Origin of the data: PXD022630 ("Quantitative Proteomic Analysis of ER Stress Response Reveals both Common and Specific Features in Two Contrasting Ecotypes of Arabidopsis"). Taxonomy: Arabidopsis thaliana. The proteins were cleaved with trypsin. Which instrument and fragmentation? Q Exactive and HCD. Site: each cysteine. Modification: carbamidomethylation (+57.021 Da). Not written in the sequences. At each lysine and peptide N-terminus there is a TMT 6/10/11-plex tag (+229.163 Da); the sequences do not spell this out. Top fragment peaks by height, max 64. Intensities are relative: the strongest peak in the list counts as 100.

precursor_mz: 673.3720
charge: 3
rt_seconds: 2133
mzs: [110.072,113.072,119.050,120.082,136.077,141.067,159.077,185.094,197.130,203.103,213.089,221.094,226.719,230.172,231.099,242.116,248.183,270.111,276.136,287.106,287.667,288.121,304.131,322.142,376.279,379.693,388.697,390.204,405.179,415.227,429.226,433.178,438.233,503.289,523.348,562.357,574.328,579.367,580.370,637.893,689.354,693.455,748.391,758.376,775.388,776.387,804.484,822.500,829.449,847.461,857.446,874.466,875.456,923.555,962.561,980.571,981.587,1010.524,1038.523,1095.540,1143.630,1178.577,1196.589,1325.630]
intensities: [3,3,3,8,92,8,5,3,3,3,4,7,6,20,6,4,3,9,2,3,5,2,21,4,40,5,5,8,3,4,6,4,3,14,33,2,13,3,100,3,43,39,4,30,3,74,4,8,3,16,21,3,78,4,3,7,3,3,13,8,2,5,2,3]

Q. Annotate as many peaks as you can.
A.
- y1, 376.279
- y2, 523.348
- y3, 580.370
- y4, 693.455
- y5, 822.500
- y6, 923.555
- y7, 980.571
- y8, 1143.630
- b1, 390.204
- b2, 503.289
- b3, 574.328
- b4, 689.354
- b5, 776.387
- b6, 875.456
- b7, 1038.523
- b8, 1095.540
- b9, 1196.589
- b10, 1325.630
- y3-H2O, 562.357
- y5-H2O, 804.484
- y7-H2O, 962.561
- b6-H2O, 857.446
- b9-H2O, 1178.577
- a5, 748.391
- a6, 847.461
- a7, 1010.524
- int. GT-H2O, 141.067
- int. GT, 159.077
- int. TE-CO, 203.103
- int. TE-H2O, 213.089
- int. YG, 221.094
- int. TE, 231.099
- int. GTE-H2O, 270.111
- int. GTE, 288.121
- int. YGT-H2O, 304.131
- int. YGT, 322.142
- immonium F, 120.082
- immonium Y, 136.077
- cleaved tag, 230.172
- y7 isotope, 981.587

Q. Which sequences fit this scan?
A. CLADSVYGTELGFK (0.99)

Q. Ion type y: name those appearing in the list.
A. y1, y2, y3, y4, y5, y6, y7 and y8.

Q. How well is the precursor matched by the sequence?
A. The error is +17.1 ppm relative to the theoretical m/z of 673.3605.

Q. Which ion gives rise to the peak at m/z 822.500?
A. m/z 822.500: y5, the last 5 residues (ELGFK), charge 1+.

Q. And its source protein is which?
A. Probable plastid-lipid-associated protein 3, chloroplastic (PAP3, O82291), residues 156 to 169.